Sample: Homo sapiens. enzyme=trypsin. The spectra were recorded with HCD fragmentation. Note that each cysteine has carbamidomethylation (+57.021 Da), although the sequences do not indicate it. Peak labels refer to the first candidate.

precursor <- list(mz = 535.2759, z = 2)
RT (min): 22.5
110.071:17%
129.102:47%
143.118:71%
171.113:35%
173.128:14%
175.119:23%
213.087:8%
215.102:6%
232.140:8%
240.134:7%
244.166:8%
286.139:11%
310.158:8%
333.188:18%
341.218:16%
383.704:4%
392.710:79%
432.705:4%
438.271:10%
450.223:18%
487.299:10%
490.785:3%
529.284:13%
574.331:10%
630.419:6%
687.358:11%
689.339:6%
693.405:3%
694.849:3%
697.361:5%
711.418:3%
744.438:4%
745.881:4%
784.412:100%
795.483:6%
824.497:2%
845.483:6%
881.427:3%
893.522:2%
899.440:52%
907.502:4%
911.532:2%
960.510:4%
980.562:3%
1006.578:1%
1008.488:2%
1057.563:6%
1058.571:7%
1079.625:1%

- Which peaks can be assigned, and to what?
    175.119 y1 +R
  232.140 y2 +G
  333.188 y3 +T
  687.358 y4 +K(+226.08)
  784.412 y5 +P
  392.710 y5(2+)
  899.440 y6 +D
  450.223 y6(2+)
  171.113 b2 +AV
  286.139 b3 +D
  383.704 y5-H2O(2+)
  881.427 y6-H2O
  143.118 a2
  213.087 int(DP)
  215.102 int(VD)

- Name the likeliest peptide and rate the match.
  AVDPK(+226.08)TGR
Estimated confidence: high
Other candidates: n/a